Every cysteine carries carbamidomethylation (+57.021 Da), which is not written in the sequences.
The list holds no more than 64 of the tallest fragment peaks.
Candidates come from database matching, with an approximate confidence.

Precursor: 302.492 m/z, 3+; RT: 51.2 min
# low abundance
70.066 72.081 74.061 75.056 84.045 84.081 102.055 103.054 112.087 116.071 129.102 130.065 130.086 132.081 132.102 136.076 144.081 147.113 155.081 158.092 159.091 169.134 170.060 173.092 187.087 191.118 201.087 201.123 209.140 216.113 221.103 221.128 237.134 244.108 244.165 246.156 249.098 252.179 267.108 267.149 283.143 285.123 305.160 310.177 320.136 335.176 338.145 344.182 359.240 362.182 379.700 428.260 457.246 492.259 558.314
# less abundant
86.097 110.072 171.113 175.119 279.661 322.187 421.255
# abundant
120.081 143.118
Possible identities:
1. FAEHVFR 0.99
Elemental formula: C43H60N12O10 | Calculated monoisotopic mass: 904.4555 Da | Share of listed intensity explained: 58% | Backbone bonds with an ion: 6 of 6 | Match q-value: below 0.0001 | Precursor neutral mass: 904.454 Da | Order not fixed by the main ion series: none
Annotated peaks:
mz,ion
72.081,V immonium
84.045,E-H2O immonium
102.055,E immonium
110.072,H immonium
112.087,R-NH3 immonium
120.081,F immonium
158.092,y1-NH3
173.092,int AE-CO
175.119,y1
191.118,a2
201.087,int AE
209.140,int HV-CO
237.134,int HV
249.098,int EH-H2O
267.108,int EH
279.661,y4++
305.160,y2-NH3
320.136,int AEH-H2O
322.187,y2
335.176,y5-H2O++
338.145,int AEH
344.182,y5++
379.700,y6++
421.255,y3
558.314,y4

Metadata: Biological source: Mus musculus. The sample was digested using trypsin. MS instrument: Q Exactive Plus | fragmentation: HCD.